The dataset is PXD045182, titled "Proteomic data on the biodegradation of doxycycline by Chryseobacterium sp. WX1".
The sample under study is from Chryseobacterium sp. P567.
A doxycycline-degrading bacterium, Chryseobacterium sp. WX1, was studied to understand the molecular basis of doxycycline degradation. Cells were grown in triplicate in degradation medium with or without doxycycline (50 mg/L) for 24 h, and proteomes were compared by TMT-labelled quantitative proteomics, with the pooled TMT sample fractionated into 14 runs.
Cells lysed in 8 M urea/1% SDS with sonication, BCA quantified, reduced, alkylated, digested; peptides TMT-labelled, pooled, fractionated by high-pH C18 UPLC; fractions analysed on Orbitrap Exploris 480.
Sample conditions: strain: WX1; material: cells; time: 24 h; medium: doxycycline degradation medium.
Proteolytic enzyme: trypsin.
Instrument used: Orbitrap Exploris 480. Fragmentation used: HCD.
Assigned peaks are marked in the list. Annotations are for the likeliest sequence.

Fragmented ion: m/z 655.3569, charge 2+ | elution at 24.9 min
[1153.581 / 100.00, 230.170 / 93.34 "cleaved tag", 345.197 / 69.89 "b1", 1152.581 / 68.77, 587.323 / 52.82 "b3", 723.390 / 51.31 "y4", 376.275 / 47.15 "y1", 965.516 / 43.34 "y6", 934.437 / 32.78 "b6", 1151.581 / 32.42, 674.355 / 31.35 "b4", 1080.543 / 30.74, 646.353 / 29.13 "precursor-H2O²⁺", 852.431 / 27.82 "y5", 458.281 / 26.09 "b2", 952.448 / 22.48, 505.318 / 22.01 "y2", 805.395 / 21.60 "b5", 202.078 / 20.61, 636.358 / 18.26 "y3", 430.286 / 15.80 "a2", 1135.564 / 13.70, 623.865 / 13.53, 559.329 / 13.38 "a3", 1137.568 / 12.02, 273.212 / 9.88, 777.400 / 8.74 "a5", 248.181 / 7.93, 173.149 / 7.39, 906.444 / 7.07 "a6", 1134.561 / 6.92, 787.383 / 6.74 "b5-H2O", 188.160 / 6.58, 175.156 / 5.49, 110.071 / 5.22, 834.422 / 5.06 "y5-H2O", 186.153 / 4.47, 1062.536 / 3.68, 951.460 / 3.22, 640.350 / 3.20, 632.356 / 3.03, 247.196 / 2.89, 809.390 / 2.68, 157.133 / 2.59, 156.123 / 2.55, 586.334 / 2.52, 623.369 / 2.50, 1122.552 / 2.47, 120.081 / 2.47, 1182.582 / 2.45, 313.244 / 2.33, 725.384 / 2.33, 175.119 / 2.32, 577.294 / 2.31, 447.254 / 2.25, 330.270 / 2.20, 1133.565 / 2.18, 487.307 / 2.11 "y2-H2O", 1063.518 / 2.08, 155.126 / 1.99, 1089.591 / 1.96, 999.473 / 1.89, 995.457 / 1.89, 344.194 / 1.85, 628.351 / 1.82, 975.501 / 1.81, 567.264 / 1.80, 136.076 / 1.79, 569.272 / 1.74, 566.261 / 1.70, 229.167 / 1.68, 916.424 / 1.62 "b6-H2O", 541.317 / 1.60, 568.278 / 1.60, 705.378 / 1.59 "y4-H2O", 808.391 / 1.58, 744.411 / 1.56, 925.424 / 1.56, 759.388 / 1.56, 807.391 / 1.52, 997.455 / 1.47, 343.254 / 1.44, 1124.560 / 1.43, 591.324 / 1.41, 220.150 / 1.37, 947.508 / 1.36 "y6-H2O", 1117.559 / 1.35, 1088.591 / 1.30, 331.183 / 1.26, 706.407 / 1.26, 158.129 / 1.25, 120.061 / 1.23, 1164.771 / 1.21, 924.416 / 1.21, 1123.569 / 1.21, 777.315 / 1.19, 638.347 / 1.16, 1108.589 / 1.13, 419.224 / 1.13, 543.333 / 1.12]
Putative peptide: [TMT6plex]-DLESMEK[TMT6plex] - 0.99
Chemical formula: C50[13C]8H98N10[15N]2O19S; Theoretical neutral mass: 1308.7001 Da; Mass error: -0.6 ppm; Explained intensity: 57%; Bonds covered: 6 of 6; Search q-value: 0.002; Neutral mass: 1308.699 Da; Order not shown by the fragments: none